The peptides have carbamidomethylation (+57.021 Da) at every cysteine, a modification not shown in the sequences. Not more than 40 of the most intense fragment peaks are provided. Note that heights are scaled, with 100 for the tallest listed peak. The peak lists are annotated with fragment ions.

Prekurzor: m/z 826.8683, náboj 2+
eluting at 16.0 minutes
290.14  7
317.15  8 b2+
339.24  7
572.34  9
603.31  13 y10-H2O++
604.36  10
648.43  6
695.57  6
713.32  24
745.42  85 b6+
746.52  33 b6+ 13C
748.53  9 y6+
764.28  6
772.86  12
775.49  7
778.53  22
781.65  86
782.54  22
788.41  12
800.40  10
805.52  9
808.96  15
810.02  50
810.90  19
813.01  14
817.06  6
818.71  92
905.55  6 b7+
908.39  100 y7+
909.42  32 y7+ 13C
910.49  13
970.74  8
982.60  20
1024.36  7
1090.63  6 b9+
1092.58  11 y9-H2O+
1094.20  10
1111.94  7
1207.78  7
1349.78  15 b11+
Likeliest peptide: CRLLSDCANVCER
Reliability: 0.99
Mods: only the fixed ones; Formula: C63H109N23O23S3; Mass error: -0.5 ppm; Intensity explained: 38%; Backbone bonds with an ion: 5 of 12; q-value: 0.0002; Organism: Rattus norvegicus; Precursor neutral mass: 1651.722 Da

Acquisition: The biological material was derived from Rattus norvegicus. The study asks how elevated intraocular pressure changes the retina proteome in a rat model of glaucoma. Ocular hypertension was induced in male retired breeder Brown Norway rats by hypertonic saline injection into an episcleral vein, and retinae were collected three weeks later. These were compared with normotensive control retinae by label-free shotgun proteomics, with selected proteins verified by targeted PRM. Recorded for this sample: strain: Brown Norway; material: retina. The protease here was trypsin. For these measurements the instrument was LTQ Orbitrap Velos. Fragments were measured at unit resolution, so match them within 0.5 m/z.